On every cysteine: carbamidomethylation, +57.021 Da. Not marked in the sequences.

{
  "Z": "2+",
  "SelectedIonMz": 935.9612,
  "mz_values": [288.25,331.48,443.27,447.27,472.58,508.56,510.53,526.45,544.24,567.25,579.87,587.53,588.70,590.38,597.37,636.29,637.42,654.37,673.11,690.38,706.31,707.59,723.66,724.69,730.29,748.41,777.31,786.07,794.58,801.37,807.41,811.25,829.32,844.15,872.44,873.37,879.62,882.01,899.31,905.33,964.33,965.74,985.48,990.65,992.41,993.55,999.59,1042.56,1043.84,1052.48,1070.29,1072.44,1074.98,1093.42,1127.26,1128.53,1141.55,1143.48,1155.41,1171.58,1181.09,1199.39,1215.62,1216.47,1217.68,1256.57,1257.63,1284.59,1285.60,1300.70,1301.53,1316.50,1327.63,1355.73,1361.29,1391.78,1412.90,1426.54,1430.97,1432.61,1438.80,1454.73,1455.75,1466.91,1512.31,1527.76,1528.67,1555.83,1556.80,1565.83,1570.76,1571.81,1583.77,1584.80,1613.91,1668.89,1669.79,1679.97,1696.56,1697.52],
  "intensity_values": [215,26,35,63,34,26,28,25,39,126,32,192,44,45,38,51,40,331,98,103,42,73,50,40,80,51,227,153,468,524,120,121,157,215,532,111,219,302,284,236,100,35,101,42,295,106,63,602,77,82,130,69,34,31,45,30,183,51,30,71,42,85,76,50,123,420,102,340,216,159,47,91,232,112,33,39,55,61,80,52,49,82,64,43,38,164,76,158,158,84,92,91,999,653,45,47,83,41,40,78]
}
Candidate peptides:
  SAVTGQADVGLAFSGGYDR, 0.90
Formula: C80H123N23O29
Error: +11.8 ppm
Bonds covered: 10 of 18
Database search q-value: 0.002
From protein: Ribosome-associated protein quality control protein P2 (rqcP2, P71020)
Residues: 47-65
Observed mass: 1869.908 Da
Fragment ions: y5 = 567.25; y6 = 654.37; y7 = 801.37; y8 = 872.44; y9 = 985.48; y10 = 1042.56; y11 = 1141.55; y12 = 1256.57; y13 = 1327.63; y16 = 1613.91; y16 2+ = 807.41; b6 = 544.24; b8 = 730.29; b9 = 829.32; b11 = 999.59; b13 = 1217.68; y6-H2O = 636.29; b7-H2O = 597.37; b12-H2O = 1052.48; a18 = 1668.89; y8 isotope = 873.37; y12 isotope = 1257.63

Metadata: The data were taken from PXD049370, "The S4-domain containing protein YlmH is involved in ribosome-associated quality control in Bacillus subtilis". Organism of origin: Bacillus subtilis subsp. subtilis str. 168. FLAG-tagged protein pulled down with anti-FLAG M2 beads from LB-grown cells, SDS-PAGE, in-gel trypsin digestion, C18 cleanup; Easy-nLC 1200, 50 cm C18 column, 60 min gradient, Q Exactive Plus, HCD, label-free. Sample conditions: strain: 168; material: cells; medium: LB; extract: anti-FLAG affinity pull-down, in-gel tryptic digest. The protease used was trypsin. Analysis was carried out on Q Exactive Plus. Low-resolution MS/MS; allow 0.5 m/z on fragment masses.